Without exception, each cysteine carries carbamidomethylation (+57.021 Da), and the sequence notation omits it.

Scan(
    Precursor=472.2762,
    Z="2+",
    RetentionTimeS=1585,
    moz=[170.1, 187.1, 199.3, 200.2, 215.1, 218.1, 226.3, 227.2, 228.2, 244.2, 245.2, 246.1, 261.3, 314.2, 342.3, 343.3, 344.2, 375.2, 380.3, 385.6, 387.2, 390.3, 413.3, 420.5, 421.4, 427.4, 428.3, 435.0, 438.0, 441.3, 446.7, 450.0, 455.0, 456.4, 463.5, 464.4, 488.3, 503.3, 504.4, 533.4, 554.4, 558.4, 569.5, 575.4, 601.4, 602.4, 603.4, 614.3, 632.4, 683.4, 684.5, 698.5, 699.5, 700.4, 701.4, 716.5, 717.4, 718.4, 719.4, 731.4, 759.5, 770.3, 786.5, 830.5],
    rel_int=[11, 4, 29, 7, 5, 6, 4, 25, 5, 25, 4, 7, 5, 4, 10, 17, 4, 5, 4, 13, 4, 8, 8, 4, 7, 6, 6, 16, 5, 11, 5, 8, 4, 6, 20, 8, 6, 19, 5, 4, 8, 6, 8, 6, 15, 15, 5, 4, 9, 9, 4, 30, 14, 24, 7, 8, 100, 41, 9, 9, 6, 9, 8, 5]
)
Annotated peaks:
- 261.3: y2
- 390.3: y3
- 503.3: y4
- 602.4: y5
- 717.4: y6
- 830.5: y7
- 227.2: b2
- 342.3: b3
- 441.3: b4
- 554.4: b5
- 683.4: b6
- 244.2: y2-NH3
- 700.4: y6-NH3
- 199.3: a2
- 314.2: a3
- 413.3: a4
- 463.5: p-H2O++
- 504.4: y4 13C
- 603.4: y5 13C
- 684.5: b6 13C
- 701.4: y6-NH3 13C
- 718.4: y6 13C
Proposed sequence: LLDVLENK
Certainty: toss-up
Other candidates: ILDVLENK (long shot); ILDVIENK (long shot); LLDVIENK (long shot)
Mass alone cannot separate the I and L versions.
Measured neutral mass: 942.538 Da

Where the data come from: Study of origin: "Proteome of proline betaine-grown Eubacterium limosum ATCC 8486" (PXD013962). Sample organism: Eubacterium limosum. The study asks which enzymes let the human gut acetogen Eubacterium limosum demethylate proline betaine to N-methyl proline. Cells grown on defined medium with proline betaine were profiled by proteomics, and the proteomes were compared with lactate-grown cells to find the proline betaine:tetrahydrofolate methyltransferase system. The sample: strain: ATCC 8486; material: cells; medium: defined medium with 50 mM proline betaine; treatment: growth substrate proline betaine. Protease: trypsin. For these measurements the instrument was Orbitrap Fusion. Fragments were measured at unit resolution, so match them within 0.5 m/z.